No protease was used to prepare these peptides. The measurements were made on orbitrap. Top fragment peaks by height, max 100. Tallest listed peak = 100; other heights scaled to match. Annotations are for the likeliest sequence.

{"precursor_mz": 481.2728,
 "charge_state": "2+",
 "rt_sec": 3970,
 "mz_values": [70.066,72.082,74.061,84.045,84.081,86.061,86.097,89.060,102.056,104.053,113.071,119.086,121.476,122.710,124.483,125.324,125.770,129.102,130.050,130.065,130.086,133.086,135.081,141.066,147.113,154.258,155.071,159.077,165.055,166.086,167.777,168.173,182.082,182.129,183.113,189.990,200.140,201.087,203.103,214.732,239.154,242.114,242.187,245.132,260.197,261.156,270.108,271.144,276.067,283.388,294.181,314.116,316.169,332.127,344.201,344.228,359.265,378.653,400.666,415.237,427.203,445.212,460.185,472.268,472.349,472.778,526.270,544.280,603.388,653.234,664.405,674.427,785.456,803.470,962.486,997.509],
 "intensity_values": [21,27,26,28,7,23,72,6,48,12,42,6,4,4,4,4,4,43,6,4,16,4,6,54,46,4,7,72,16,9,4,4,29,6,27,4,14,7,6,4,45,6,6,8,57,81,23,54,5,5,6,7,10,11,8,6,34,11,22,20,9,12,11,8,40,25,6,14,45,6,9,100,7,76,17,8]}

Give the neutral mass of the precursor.
The value is 960.531 Da, the product of (m/z − 1.00728) and 2.

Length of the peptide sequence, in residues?
9 residues in total.

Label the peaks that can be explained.
y6 (674.427), y7 (803.470), b2 (159.077), immonium L/I (86.097), y2 (260.197), b2-H2O (141.066), immonium E (102.056), y1 (147.113), y5 (603.388), y1-H2O (129.102), y4 (472.349), y3 (359.265), immonium E-H2O (84.045), immonium V (72.082), immonium T (74.061), b3-H2O (270.108), int. AMLV (415.237), y1-NH3 (130.086), immonium M (104.053), int. EAML (445.212), int. EAM (332.127), int. AML (316.169), precursor-H2O 2+ (472.268), int. MLV (344.201), int. ML (245.132), immonium K-NH3 (84.081), y7-H2O (785.456), int. EA (201.087), int. EAM-H2O (314.116), y2-H2O (242.187)

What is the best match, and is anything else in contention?
GTEAMLVLK, 99%

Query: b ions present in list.
b2.

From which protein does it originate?
GPI-anchor transamidase component PIGU (PIGU, Q9H490), residues 427 to 435.

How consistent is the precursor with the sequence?
The theoretical m/z is 481.2730, which gives an error of -0.4 ppm.

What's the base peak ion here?
m/z 674.427 = y6; the last 6 residues (AMLVLK), charge 1+.